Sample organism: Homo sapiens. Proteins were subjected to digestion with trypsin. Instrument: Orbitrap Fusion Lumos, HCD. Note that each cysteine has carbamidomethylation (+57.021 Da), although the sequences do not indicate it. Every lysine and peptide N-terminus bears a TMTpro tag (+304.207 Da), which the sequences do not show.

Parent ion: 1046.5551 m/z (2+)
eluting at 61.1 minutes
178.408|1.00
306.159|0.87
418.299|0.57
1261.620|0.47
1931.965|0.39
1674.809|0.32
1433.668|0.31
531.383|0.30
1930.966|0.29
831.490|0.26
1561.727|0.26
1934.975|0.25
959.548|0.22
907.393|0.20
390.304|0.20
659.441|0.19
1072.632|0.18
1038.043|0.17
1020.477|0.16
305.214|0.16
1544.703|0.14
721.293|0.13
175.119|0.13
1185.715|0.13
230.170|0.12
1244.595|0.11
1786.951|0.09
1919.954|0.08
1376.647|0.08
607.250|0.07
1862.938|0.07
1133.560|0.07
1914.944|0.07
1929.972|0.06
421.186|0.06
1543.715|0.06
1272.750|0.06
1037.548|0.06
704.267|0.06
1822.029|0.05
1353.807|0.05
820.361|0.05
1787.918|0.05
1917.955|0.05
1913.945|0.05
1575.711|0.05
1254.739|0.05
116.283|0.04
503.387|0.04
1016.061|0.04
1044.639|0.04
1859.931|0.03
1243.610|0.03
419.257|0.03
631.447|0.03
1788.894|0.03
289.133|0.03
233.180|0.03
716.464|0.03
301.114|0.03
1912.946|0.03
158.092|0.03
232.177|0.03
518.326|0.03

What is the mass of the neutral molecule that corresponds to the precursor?
2091.096 Da. Working: subtract the proton mass 1.00728 from the m/z, then multiply by 2.

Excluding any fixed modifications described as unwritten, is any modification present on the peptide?
No, nothing to report.

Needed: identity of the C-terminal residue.
Arginine, symbol R.

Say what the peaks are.
y1	175.119
y2	306.159
y3	421.186
y5	607.250
y6	721.293
y7	820.361
y8	907.393
y9	1020.477
y10	1133.560
y11	1261.620
y12	1376.647
y13	1433.668
y14	1561.727
y15	1674.809
b1	418.299
b2	531.383
b3	659.441
b4	716.464
b5	831.490
b6	959.548
b7	1072.632
b8	1185.715
b9	1272.750
b14	1786.951
y1-17	158.092
y2-17	289.133
y6-17	704.267
y11-18	1243.610
y11-17	1244.595
y14-18	1543.715
y14-17	1544.703
b9-18	1254.739
b10-18	1353.807
a1	390.304
a2	503.387
a3	631.447
a7	1044.639
precursor-18^2	1037.548
precursor-17^2	1038.043
internal QGD	301.114
tag ion	305.214

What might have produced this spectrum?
{"LIQGDQILSVNGEDMR": "99%"}

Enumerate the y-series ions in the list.
y1, y2, y3, y5, y6, y7, y8, y9, y10, y11, y12, y13, y14 and y15.